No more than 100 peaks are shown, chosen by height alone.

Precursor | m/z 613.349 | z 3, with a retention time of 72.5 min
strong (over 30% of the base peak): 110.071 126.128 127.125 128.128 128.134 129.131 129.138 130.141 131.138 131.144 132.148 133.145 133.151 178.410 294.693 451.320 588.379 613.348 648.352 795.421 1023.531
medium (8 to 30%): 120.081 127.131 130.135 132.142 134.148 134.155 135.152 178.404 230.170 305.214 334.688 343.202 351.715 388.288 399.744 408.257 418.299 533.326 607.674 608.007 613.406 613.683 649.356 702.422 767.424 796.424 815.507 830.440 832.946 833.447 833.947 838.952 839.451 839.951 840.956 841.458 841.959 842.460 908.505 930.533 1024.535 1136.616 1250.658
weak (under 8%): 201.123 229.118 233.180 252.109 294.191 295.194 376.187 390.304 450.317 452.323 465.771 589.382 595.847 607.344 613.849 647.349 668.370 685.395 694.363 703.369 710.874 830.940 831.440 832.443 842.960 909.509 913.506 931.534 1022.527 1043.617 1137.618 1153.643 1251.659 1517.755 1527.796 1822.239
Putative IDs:
1. (tmtpro)-LDDFLDLNHK(tmtpro) | confident
Formula: C71[13C]14H134N16[15N]4O24; Explained intensity: 82%; Bond coverage: 9 of 9; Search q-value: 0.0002; Species: Homo sapiens; Order not fixed by the main ion series: none
Ions assigned: 110.071 (H immonium), 120.081 (F immonium), 126.128 (tag reporter), 127.125 (tag reporter), 127.131 (tag reporter), 128.128 (tag reporter), 128.134 (tag reporter), 129.131 (tag reporter), 129.138 (tag reporter), 130.135 (tag reporter), 130.141 (tag reporter), 131.138 (tag reporter), 131.144 (tag reporter), 132.142 (tag reporter), 132.148 (tag reporter), 133.145 (tag reporter), 133.151 (tag reporter), 134.148 (tag reporter), 134.155 (tag reporter), 135.152 (tag reporter), 201.123 (int(LD-CO)), 229.118 (int(LD)), 252.109 (int(NH)), 294.693 (y2^2+), 295.194 (y2^2+ isotope), 305.214 (intact tag), 343.202 (y3-NH3^2+), 351.715 (y3^2+), 376.187 (int(DFL)), 390.304 (a1), 399.744 (y4-NH3^2+), 408.257 (y4^2+), 418.299 (b1), 451.320 (y1), 452.323 (y1 isotope), 465.771 (y5^2+), 533.326 (b2), 588.379 (y2), 589.382 (y2 isotope), 595.847 (y7^2+), 607.344 (prec-H2O^3+), 607.674 (prec-NH3^3+), 608.007 (prec-NH3^3+ isotope), 613.348 (prec^3+), 613.683 (prec^3+ isotope), 648.352 (b3), 649.356 (b3 isotope), 685.395 (y3-NH3), 694.363 (b9^2+), 702.422 (y3), 710.874 (y9^2+), 767.424 (a4), 795.421 (b4), 796.424 (b4 isotope), 815.507 (y4), 908.505 (b5), 909.509 (b5 isotope), 913.506 (y5-NH3), 930.533 (y5), 931.534 (y5 isotope), 1023.531 (b6), 1024.535 (b6 isotope), 1043.617 (y6), 1136.616 (b7), 1137.618 (b7 isotope), 1250.658 (b8), 1251.659 (b8 isotope)

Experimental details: The sample was sourced from Homo sapiens. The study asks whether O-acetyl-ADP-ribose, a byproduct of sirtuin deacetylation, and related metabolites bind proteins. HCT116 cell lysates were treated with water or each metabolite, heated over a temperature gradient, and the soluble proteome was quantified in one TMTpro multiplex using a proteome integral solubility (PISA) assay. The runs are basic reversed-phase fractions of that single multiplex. HCT116 NP-40 lysates treated 30 min with 1 mM metabolite or water, heated 48-58 °C, soluble fraction pooled, SP3 trypsin/LysC digestion, TMTpro labelling, basic RP fractionation (12 fractions), nanoLC-MS/MS on Orbitrap Fusion Lumos, HCD MS2. Recorded for this sample: strain: HCT116; material: cell lysate; extract: soluble fraction after 48-58 °C heat gradient; multiplexed treatments: water control, O-acetyl-ADP-ribose, ADP-ribose, nicotinamide, NAD, AMP (1 mM each). Digestion of the proteins employed trypsin. Mass spectrometer Orbitrap Fusion Lumos, fragmentation HCD.